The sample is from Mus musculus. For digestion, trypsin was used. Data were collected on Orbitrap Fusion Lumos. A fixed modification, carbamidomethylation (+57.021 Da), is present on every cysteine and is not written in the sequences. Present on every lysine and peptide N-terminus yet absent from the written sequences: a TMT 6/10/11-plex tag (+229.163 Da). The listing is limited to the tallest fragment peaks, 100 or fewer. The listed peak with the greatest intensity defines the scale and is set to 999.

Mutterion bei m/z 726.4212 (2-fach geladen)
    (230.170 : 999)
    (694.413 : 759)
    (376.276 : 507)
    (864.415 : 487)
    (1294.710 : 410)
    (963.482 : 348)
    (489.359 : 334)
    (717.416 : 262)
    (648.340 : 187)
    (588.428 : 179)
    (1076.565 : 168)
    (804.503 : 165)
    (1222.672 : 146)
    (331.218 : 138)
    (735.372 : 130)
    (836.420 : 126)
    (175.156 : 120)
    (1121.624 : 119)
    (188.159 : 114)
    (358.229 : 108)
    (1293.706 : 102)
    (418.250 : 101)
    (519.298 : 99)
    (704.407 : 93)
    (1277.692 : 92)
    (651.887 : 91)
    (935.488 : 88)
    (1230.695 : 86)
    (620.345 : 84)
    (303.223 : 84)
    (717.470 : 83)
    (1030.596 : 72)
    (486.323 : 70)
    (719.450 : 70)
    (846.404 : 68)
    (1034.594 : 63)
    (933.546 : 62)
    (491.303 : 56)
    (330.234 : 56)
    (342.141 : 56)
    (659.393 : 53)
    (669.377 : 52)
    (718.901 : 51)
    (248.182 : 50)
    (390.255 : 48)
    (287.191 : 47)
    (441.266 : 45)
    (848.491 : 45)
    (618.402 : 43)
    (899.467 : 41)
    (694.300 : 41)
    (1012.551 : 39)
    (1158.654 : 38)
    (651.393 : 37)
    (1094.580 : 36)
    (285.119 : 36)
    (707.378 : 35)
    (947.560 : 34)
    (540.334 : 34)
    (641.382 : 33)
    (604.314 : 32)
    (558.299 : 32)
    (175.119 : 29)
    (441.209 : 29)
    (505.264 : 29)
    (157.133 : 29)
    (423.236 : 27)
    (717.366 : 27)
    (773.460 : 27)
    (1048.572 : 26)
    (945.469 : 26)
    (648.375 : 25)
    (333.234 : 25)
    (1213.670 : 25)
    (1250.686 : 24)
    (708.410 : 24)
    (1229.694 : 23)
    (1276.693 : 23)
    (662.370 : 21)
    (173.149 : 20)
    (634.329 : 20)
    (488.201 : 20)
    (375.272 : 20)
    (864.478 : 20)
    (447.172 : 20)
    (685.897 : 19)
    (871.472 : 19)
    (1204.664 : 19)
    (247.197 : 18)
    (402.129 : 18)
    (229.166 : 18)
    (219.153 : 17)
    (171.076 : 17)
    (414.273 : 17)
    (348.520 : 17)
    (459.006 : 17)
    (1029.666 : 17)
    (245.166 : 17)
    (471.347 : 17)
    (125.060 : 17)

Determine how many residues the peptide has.
Residues: 9.

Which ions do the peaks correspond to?
intact tag 230.170 | y1 376.276 | b6 864.415 | b7 963.482 | y2 489.359 | precursor-H2O(2+) 717.416 | b4 648.340 | y3 588.428 | b8 1076.565 | y5 804.503 | b1 331.218 | b5 735.372 | a6 836.420 | y8 1121.624 | b2 418.250 | b3 519.298 | a7 935.488 | a4 620.345 | a1 303.223 | y4 717.470 | b6-H2O 846.404 | y7 1034.594 | y6 933.546 | a3 491.303 | a2 390.255 | a5 707.378 | b5-H2O 717.366 | a8 1048.572 | b7-H2O 945.469 | internal TESE 447.172 | y2-H2O 471.347

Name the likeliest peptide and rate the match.
* TSTESEVLK: 0.99

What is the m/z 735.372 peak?
Identity of m/z 735.372: b5 - the first 5 residues (TSTES), charge 1+.

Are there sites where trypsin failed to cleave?
Zero.